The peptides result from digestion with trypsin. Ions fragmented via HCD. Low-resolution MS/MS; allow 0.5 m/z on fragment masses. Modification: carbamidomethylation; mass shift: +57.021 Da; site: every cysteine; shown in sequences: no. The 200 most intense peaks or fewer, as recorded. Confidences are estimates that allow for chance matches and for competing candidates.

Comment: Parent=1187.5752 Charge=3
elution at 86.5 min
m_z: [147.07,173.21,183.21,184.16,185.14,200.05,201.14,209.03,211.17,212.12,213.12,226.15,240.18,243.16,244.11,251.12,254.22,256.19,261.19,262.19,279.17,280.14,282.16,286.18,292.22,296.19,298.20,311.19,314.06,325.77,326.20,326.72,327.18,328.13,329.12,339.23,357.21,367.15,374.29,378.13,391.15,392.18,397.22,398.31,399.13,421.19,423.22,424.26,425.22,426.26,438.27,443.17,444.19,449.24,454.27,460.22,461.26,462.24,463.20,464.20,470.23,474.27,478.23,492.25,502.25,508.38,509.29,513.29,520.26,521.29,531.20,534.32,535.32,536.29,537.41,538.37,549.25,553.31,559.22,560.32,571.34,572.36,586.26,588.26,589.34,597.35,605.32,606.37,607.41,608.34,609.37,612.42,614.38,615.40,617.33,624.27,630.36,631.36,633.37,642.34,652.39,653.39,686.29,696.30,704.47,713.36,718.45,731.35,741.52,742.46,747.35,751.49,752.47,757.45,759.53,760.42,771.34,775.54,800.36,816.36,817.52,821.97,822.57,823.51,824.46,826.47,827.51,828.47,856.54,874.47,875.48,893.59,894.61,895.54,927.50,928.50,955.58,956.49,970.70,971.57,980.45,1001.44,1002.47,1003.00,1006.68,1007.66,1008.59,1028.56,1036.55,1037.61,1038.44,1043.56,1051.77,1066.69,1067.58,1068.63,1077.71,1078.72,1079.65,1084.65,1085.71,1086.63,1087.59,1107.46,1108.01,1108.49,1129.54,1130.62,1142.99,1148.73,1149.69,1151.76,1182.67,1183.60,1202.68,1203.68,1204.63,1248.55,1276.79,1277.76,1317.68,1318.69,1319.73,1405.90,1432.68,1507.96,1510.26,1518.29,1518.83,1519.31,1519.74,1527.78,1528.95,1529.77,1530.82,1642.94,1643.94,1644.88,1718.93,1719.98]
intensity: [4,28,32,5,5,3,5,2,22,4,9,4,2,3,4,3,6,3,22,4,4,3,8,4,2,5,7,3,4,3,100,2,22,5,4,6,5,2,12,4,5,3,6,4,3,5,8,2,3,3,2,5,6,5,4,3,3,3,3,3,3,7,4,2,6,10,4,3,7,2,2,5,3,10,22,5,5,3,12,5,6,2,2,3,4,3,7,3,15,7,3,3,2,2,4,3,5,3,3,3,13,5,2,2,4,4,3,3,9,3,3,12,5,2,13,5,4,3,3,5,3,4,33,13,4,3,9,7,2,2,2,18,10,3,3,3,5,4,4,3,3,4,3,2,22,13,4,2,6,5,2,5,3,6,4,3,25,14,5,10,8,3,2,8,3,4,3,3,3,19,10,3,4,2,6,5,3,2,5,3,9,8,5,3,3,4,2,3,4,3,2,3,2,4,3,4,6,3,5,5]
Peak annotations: y2 +NK = 261.19; y3 +I = 374.29; y4 +Y = 537.41; y5 +D = 652.39; y6 +V = 751.49; y7 +A = 822.57; y8 +A = 893.59; y9 +L = 1006.68; y10 +A = 1077.71; y11 +A = 1148.73; y12 +Q = 1276.79; y16 = 1718.93; b2 +SI = 201.14; b3 +P = 298.20; b2-H2O = 183.21; b5-H2O = 508.38; a2 = 173.21; b5-H2O M+1 = 509.29; y4 M+1 = 538.37; y5 M+1 = 653.39; y6 M+1 = 752.47; y7 M+1 = 823.51; y8 M+1 = 894.61; y9 M+1 = 1007.66; y11 M+1 = 1149.69; y12 M+1 = 1277.76; y16 M+1 = 1719.98
Suggested sequence: SIPLDPIAGYKEPACDDPDTEQAALAAVDYINK (very high)
Formula: C156H242N38O55S; Monoisotopic mass: 3559.7028 Da; Mass error: +0.3 ppm; Share of listed intensity explained: 30%; Stretches of unproven order: S1-I2, L4-D17, P18-E21, N32-K33